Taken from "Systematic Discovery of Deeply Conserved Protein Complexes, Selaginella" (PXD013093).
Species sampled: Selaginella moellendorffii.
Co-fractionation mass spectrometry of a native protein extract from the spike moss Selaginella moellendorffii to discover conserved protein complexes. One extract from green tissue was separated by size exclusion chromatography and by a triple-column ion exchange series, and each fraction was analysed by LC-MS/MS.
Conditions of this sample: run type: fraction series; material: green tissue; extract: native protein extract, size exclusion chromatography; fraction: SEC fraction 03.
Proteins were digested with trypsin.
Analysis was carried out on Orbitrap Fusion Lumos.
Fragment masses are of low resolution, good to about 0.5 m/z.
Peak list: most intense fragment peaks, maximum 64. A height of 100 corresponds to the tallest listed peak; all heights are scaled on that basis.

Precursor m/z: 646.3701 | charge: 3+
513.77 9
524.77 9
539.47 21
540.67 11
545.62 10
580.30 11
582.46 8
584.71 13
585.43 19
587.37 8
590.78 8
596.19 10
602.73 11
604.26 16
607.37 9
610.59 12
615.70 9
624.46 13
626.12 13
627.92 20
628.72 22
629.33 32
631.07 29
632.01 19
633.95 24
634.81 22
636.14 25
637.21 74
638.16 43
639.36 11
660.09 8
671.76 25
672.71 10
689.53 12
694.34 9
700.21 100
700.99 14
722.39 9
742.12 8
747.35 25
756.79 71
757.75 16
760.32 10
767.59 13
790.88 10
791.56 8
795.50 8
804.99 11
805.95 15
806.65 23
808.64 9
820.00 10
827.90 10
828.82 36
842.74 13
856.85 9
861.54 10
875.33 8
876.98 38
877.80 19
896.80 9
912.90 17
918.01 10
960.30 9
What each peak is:
mz,ion
700.21,y(13)(2+)
756.79,y(14)(2+) +L
805.95,y(15)(2+) +V
876.98,y(17)(2+) +AA
Potential peptides:
- LAAAVLGGVDNIWIKPGSR, 90%
Monoisotopic mass: 1936.0894 Da | Error: -0.5 ppm | Matched intensity: 19% | Protein match: rRNA 2'-O-methyltransferase fibrillarin (SELMODRAFT_171051, D8RFP8) | Position in protein: 115-133 | Species: Selaginella moellendorffii | Neutral mass: 1936.088 Da | Residues the ladder does not order: L1-A2, G7-R19